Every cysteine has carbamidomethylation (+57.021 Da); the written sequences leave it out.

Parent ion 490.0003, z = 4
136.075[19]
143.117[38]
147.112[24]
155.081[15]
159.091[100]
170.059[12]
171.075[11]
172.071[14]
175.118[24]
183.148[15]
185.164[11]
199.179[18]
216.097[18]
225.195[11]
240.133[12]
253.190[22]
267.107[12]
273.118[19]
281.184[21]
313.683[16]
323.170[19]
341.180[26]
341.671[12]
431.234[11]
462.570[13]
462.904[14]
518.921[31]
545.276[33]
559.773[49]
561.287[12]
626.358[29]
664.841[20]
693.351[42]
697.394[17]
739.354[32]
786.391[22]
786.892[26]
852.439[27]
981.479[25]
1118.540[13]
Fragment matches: 175.118 [y1 +R]; 431.234 [y3 +QQ]; 545.276 [y4 +N]; 341.671 [y5(2+) +H]; 739.354 [y6 +G]; 852.439 [y7 +L]; 981.479 [y8 +E]; 1118.540 [y9 +H]; 559.773 [y9(2+)]; 664.841 [y11(2+) +PI]; 693.351 [y12(2+) +G]; 462.570 [y12(3+)]; 786.391 [y13(2+) +W]; 216.097 [b2 +TN]; 273.118 [b3 +G]; 155.081 [int GP]; 172.071 [int NG]; 267.107 [int HE]; 159.091 [immonium W]; 462.904 [y12(3+)+i]; 786.892 [y13(2+)+i]
Likeliest peptide: TNGIWGPIHELGHNQQR, 0.99
Modified residues: none
Molecular formula: C85H129N29O25
Precursor error: +0.3 ppm
Matched intensity: 60%
Backbone bonds with an ion: 13 of 16
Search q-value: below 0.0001
Source protein: Si:ch211-210b2.2 (LOC115569421, A0A671THX7)
Protein positions: 753-769
Protein's organism: Sparus aurata
Observed mass: 1955.972 Da
Stretches of unproven order: T1-N2, P7-I8

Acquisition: Taxonomy: Sparus aurata. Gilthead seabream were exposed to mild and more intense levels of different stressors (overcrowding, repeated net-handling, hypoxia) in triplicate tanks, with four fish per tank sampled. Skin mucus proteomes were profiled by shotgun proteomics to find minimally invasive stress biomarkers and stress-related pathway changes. Experimental condition: material: skin mucus; treatment: hypoxia. Enzyme: trypsin. Acquired on Q Exactive.